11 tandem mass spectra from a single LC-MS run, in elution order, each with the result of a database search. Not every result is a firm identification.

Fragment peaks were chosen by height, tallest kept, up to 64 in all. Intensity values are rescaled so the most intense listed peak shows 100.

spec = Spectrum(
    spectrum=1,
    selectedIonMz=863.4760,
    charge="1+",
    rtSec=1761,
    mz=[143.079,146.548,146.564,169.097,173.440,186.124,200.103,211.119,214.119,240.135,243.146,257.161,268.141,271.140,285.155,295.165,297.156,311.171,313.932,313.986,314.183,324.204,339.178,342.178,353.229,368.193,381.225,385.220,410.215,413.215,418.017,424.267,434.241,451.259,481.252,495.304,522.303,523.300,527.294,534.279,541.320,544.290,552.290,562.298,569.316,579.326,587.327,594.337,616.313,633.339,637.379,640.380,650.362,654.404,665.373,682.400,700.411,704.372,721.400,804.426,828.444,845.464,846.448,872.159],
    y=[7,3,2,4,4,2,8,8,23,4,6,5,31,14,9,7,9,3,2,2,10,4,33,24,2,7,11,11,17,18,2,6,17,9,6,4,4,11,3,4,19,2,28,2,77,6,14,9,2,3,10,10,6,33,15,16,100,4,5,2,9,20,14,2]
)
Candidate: AAAAQIRY, 85% / AAAAQRIY, 5%
Protein: Protocadherin gamma-A6 (PCDHGA6, Q9Y5G7)
Protein positions: 26-33
Labelled peaks (first sequence): 143.079 = b2, 186.124 = a3, 214.119 = b3, 257.161 = a4, 271.140 = int AAQ, 285.155 = b4, 342.178 = int AAAQ, 385.220 = a5, 413.215 = b5, 562.298 = y4-NH3, 579.326 = y4, 633.339 = y5-NH3, 650.362 = y5, 654.404 = a7, 665.373 = b7-NH3, 682.400 = b7, 704.372 = y6-NH3, 721.400 = y6, 845.464 = precursor-H2O, 846.448 = precursor-NH3

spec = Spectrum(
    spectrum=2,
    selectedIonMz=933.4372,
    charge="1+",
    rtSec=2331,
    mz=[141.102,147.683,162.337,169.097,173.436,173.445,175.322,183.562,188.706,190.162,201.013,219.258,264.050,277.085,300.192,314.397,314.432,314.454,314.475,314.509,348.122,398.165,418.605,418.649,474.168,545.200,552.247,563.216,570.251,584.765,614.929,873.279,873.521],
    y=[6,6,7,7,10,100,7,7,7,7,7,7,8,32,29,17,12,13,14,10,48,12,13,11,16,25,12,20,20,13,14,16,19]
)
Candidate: M(ox)EASGAAPAI, 90%
Protein: Ataxin-1 (ATXN1, P54253)
Protein positions: 499-508
Labelled peaks: 277.085 = b2, 300.192 = y3, 348.122 = b3, 474.168 = b5-H2O, 545.200 = b6-H2O, 563.216 = b6, 570.251 = b7-CH4SO

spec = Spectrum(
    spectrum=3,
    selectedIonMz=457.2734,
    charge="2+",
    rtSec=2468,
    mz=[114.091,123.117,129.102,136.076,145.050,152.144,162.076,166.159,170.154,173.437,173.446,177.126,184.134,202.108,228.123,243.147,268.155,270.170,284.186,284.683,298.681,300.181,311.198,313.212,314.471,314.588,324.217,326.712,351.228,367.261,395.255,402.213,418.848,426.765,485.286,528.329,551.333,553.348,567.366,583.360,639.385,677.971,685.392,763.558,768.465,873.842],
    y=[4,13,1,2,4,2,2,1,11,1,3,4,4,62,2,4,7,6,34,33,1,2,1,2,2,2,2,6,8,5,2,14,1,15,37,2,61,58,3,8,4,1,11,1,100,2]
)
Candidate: none found

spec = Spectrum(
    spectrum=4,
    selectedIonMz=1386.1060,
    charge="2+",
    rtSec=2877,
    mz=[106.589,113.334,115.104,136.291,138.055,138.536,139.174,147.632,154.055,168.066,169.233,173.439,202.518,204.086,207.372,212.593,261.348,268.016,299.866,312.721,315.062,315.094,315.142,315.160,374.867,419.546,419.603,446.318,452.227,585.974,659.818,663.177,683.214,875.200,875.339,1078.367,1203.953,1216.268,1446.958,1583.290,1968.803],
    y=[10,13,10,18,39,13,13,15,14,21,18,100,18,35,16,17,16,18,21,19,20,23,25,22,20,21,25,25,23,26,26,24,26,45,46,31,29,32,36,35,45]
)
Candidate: unidentified

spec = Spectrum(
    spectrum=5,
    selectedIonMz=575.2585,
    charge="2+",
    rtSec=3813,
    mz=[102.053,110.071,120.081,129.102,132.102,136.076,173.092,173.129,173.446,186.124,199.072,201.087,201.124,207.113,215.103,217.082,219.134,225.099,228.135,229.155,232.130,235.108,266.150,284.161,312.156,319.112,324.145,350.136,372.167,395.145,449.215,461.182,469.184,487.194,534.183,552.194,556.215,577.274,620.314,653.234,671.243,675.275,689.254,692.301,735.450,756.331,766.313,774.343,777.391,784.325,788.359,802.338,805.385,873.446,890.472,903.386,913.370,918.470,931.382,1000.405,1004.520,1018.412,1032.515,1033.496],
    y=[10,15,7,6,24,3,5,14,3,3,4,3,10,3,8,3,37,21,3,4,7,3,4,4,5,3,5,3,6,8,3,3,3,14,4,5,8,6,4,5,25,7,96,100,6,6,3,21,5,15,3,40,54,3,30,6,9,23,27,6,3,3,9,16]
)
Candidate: HSFDSDLESL, 98%
Protein: Nuclear pore complex protein Nup214 (NUP214, P35658)
Protein positions: 907-916
Labelled peaks: 110.071 = imm. H, 120.081 = imm. F, 132.102 = y1, 199.072 = int ES-H2O, 201.124 = y2-H2O, 207.113 = int SF-CO, 217.082 = int ES, 219.134 = y2, 225.099 = b2, 235.108 = int SF, 350.136 = int SFD, 372.167 = b3, 469.184 = b4-H2O, 487.194 = b4, 556.215 = b5-H2O, 671.243 = b6-H2O, 689.254 = b6, 774.343 = a7, 784.325 = b7-H2O, 802.338 = b7, 903.386 = a8, 913.370 = b8-H2O, 931.382 = b8, 1000.405 = b9-H2O, 1018.412 = b9

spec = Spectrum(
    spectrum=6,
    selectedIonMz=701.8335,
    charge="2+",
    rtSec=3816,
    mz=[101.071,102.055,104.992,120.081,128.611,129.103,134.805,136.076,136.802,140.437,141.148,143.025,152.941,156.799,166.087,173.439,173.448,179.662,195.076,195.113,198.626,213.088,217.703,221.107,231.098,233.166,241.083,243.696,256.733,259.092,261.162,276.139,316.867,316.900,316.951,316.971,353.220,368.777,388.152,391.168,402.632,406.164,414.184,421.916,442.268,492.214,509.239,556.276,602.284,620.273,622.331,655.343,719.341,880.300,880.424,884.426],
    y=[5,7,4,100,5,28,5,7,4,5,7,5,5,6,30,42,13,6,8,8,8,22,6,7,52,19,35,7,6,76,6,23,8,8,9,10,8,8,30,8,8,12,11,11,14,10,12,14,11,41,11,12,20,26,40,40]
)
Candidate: not identified

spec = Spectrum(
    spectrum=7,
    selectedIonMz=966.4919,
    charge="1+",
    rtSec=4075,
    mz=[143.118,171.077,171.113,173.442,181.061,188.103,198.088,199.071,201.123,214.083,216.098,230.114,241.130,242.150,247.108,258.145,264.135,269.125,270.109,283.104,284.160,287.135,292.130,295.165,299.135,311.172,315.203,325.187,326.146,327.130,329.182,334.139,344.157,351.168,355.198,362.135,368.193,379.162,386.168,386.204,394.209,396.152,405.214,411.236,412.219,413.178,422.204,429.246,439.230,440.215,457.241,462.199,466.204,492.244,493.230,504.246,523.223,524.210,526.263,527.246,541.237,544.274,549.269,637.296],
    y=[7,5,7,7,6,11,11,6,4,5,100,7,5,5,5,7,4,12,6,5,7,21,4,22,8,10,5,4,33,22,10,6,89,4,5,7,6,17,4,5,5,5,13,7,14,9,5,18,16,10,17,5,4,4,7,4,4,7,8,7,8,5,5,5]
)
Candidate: NTAGISQYL, 95%
Protein: Vascular endothelial growth factor receptor 2 (KDR, P35968)
Protein positions: 1216-1224
Labelled peaks: 143.118 = int GI-CO, 171.113 = int GI, 188.103 = a2, 201.123 = int IS, 216.098 = b2, 230.114 = int TAG, 242.150 = int AGI, 258.145 = int GIS, 264.135 = int QY-CO, 287.135 = b3, 292.130 = int QY, 295.165 = y2, 311.172 = int ISQ-H2O, 326.146 = b4-H2O, 327.130 = b4-NH3, 329.182 = int ISQ, 344.157 = b4, 379.162 = int SQY, 386.204 = int GISQ, 405.214 = y3-H2O, 429.246 = a5, 439.230 = b5-H2O, 440.215 = b5-NH3, 457.241 = b5, 492.244 = y4-H2O, 493.230 = y4-NH3, 526.263 = b6-H2O, 527.246 = b6-NH3, 544.274 = b6

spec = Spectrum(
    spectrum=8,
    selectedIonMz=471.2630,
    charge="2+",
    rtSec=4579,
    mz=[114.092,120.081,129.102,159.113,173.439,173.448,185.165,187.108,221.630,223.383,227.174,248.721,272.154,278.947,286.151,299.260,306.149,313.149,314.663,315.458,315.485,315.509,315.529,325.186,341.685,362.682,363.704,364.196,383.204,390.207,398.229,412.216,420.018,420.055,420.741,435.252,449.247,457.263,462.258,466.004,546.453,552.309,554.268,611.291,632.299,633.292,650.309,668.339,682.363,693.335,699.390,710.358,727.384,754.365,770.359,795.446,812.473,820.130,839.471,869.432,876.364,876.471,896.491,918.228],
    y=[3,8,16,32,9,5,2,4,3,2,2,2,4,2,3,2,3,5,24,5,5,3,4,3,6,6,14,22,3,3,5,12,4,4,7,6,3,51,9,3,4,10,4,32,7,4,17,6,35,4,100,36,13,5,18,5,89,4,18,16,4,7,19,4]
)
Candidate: no reliable match

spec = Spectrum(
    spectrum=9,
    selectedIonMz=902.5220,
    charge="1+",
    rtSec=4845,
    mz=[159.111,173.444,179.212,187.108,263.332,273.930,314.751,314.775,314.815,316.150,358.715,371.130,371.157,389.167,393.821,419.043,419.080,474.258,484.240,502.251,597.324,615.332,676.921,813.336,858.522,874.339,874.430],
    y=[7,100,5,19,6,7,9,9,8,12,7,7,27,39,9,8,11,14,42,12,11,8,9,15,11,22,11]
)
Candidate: SVSDIIVVA, 90%
Protein: Transmembrane protein 98 (TMEM98, Q9Y2Y6)
Protein positions: 124-132
Labelled peaks: 159.111 = a2, 187.108 = b2, 316.150 = int SDI, 371.157 = b4-H2O, 389.167 = b4, 474.258 = a5, 484.240 = b5-H2O, 502.251 = b5, 597.324 = b6-H2O, 615.332 = b6

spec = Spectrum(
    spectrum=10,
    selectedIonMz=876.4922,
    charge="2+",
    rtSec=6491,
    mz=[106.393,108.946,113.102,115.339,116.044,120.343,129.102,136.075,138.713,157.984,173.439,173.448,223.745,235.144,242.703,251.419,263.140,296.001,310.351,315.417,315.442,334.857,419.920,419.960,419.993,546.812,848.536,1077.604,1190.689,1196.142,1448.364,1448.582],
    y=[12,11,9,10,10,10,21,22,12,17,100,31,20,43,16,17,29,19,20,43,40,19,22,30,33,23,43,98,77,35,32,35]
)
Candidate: not identified

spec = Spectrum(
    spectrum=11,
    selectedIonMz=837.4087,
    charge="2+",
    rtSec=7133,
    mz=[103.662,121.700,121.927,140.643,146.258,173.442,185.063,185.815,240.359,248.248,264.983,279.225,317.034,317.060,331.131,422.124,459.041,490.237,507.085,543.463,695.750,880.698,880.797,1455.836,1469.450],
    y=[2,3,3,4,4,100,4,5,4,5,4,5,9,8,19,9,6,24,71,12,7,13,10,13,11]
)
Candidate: no reliable match

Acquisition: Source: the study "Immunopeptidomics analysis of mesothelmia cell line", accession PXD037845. Source organism: Homo sapiens. Peptides analyzed as is, no protease digest. The instrument was Orbitrap Fusion.